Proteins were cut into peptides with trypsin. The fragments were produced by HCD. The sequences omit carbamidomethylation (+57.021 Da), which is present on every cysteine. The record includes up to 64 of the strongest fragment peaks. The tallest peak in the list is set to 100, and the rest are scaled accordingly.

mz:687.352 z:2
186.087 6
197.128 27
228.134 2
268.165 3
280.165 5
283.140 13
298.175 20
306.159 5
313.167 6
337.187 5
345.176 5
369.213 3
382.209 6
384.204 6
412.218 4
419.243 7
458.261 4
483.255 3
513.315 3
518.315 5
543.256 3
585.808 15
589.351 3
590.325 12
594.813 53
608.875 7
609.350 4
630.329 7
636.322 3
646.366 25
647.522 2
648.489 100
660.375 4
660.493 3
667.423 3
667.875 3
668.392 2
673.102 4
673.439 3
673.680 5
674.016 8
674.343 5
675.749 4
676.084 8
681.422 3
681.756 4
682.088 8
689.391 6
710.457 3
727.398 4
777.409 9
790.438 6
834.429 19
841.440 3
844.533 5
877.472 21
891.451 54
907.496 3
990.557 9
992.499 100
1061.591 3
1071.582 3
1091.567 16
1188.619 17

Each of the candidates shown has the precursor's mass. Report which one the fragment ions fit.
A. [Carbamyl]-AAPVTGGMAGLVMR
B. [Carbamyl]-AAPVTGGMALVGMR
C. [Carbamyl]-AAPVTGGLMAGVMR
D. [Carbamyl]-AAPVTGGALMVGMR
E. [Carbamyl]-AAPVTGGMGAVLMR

E - [Carbamyl]-AAPVTGGMGAVLMR.

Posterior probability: 0.99
Identified fragments:
b2: 186.09
PV internal: 197.13
GAV internal: 228.13
APV internal: 268.17
PVT-H2O internal: 280.17
b3: 283.14
PVT internal: 298.18
y2: 306.16
APVT internal: 369.21
b4: 382.21
PVTGG internal: 412.22
y3: 419.24
b5: 483.26
y4: 518.32
PVTGGM internal: 543.26
y12-H2O++: 585.81
y5: 589.35
y12++: 594.81
y13++: 630.33
y6: 646.37
y7: 777.41
y8: 834.43
y9: 891.45
y10: 992.50
y11: 1091.57
y12: 1188.62